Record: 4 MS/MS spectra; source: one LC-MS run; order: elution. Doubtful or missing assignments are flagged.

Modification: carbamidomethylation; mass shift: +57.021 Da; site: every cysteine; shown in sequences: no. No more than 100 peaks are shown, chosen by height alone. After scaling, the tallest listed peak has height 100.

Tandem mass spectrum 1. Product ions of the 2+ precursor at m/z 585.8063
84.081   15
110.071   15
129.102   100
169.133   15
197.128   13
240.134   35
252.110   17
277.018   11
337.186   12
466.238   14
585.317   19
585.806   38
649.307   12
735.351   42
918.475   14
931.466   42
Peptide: [Gln->pyro-Glu]-QKPVSTDVGEK (50%); or anything else (50%)
Measured neutral mass: 1169.598 Da
Fragment annotation: 84.081 K-NH3 immonium; 129.102 y1-H2O; 169.133 internal-PV-CO; 197.128 internal-PV; 240.134 b2; 337.186 b3; 466.238 y9(2+); 585.806 parent(2+); 735.351 y7; 931.466 y9

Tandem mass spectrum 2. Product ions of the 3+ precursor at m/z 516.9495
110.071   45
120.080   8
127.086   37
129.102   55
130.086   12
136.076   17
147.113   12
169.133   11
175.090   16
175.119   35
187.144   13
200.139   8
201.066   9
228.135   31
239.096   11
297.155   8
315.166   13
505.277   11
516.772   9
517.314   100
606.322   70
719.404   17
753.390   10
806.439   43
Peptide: no peptide assigned
Measured neutral mass: 1547.827 Da

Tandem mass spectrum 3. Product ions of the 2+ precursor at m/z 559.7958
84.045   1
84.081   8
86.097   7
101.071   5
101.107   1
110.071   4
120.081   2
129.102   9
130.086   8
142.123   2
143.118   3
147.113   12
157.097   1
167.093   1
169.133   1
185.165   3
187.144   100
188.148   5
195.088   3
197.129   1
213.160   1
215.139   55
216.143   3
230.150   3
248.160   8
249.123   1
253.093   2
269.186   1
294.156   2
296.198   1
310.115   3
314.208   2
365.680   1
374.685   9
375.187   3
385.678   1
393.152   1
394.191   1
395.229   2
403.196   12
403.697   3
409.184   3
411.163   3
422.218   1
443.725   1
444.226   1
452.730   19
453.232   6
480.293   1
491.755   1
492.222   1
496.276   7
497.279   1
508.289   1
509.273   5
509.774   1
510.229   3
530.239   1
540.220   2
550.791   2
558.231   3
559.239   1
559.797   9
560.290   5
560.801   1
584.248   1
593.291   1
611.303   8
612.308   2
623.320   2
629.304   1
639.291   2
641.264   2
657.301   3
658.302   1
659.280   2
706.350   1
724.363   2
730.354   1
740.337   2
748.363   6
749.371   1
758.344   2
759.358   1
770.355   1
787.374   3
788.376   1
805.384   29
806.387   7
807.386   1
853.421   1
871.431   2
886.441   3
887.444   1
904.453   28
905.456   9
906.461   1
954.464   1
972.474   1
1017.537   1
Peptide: no peptide assigned
Measured neutral mass: 1117.577 Da

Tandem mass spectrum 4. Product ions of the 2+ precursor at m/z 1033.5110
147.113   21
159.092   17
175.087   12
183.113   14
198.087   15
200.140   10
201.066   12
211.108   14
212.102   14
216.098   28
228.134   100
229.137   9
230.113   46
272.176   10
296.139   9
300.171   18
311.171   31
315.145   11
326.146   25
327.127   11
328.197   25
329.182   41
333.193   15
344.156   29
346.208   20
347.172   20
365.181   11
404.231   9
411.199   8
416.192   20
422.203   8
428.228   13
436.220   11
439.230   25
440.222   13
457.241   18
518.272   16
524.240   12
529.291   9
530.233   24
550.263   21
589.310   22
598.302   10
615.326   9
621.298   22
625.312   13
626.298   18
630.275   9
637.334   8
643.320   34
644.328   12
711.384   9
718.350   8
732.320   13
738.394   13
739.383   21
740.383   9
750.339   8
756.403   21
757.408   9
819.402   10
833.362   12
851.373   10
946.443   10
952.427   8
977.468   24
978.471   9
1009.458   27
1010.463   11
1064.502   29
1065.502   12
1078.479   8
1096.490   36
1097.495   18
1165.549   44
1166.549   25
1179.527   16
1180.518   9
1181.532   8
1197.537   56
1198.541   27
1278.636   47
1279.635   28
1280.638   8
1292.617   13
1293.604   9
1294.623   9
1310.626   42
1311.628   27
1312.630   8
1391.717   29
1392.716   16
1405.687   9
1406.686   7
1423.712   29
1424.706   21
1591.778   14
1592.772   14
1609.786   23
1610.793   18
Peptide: no confident match
Measured neutral mass: 2065.007 Da

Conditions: Sample: Caenorhabditis elegans. Sample conditions: material: whole animals, neuronal proteins labelled by TurboID; genotype: pan-neuronal pkc-1(A160E) gain of function; pan-neuronal TurboID; time: young adult; extract: streptavidin-enriched proteins, total peptides. The protease used was trypsin. Fragment spectra were generated by HCD and measured on Q Exactive HF.